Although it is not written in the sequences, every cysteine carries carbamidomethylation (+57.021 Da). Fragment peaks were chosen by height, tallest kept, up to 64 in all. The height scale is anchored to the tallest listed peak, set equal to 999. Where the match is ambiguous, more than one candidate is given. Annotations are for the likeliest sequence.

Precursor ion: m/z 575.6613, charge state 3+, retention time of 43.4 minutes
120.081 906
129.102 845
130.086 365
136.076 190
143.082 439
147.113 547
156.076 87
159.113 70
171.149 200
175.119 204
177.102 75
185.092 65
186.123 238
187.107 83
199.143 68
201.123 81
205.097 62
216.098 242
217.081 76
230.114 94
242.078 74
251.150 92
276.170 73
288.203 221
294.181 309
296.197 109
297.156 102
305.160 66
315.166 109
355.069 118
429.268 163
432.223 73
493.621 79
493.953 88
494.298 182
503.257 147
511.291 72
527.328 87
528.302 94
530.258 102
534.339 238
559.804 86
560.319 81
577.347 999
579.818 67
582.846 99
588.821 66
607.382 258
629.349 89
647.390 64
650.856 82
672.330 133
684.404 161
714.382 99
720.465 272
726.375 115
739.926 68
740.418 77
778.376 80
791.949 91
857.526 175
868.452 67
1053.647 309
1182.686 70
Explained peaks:
ion	m/z
Imm-F	120.081
y1-H2O	129.102
y1-NH3	130.086
b1	143.082
y1	147.113
int GK	186.123
int LS	201.123
int SQ	216.098
b2	230.114
int HL	251.150
y2-H2O	276.170
y2	294.181
int GKE-H2O	297.156
int GKE	315.166
y7 2+	429.268
y4	494.298
b9 2+	503.257
y9 2+	527.328
y14 3+	528.302
b10 2+	559.804
y10-H2O 2+	582.846
y5	607.382
int PVHLLS	647.390
b12-H2O 2+	650.856
b6	672.330
y12 2+	684.404
y6	720.465
y13-NH3 2+	739.926
y14 2+	791.949
y7	857.526
b8	868.452
y9	1053.647
y10	1182.686
Peptide call: (carb)-VSQGKEPVHLLSLFK - 0.99
Mods: carbamylation on the N-terminus
Calculated monoisotopic mass: 1723.9621 Da
Share of listed intensity explained: 63%
Bonds covered: 11 of 14
From protein: Scinderin (SCIN, Q9Y6U3)
Measured neutral mass: 1723.962 Da
Order not shown by the fragments: G4-K5, P7-V8, S12-L13

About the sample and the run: Species sampled: Homo sapiens. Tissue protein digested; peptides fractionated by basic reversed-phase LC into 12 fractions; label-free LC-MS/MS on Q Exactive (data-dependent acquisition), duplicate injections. Conditions of this sample: material: lung tissue; clinical group: lung squamous cell carcinoma tumor; method: label-free LC-MS/MS, Q Exactive, basic reversed-phase fractionation; fraction: bRPLC fraction 06. Enzyme used for proteolysis: trypsin. The fragmentation method was HCD.